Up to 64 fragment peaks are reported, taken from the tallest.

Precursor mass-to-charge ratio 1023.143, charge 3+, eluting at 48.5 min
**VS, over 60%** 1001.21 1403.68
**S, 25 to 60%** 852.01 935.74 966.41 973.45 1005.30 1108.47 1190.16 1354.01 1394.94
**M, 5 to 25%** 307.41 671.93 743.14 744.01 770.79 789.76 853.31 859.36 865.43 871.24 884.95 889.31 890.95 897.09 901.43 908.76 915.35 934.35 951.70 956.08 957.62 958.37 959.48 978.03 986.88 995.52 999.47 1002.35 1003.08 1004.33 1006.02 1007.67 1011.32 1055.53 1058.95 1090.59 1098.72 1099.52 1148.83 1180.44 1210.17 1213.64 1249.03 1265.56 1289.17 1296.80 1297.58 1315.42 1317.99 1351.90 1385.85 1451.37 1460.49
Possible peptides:
- EAM[+15.9949]SSDFSWKEPAKDYLDVYQSLVNE [90%]
Modifications: oxidation on M3 | Chemical formula: C136H199N31O48S | Cleavages seen: 8 of 25 | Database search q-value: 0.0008 | Organism: Trichococcus patagoniensis | Precursor neutral mass: 3066.407 Da | Order not shown by the fragments: E1-S8, K10-L17, Q21-L23, N25-E26
Peak identities: 951.70 -> y8 | 1006.02 -> y17^2 | 871.24 -> b8 | 1001.21 -> b17^2 | 1058.95 -> b18^2 | 1108.47 -> b19^2 | 1190.16 -> b20^2 | 1354.01 -> b23^2 | 1403.68 -> b24^2 | 853.31 -> b8-H2O | 1394.94 -> b24-H2O^2 | 1099.52 -> y18^2 or b19-H2O^2 | 1297.58 -> b22^2 or b11-NH3

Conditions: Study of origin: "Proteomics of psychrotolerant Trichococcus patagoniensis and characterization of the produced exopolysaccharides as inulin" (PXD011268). This sample is of Trichococcus patagoniensis origin. The digesting enzyme was trypsin. Instrument used: LTQ Orbitrap. Fragmentation used: CID. Fragments were measured at unit resolution, so match them within 0.5 m/z.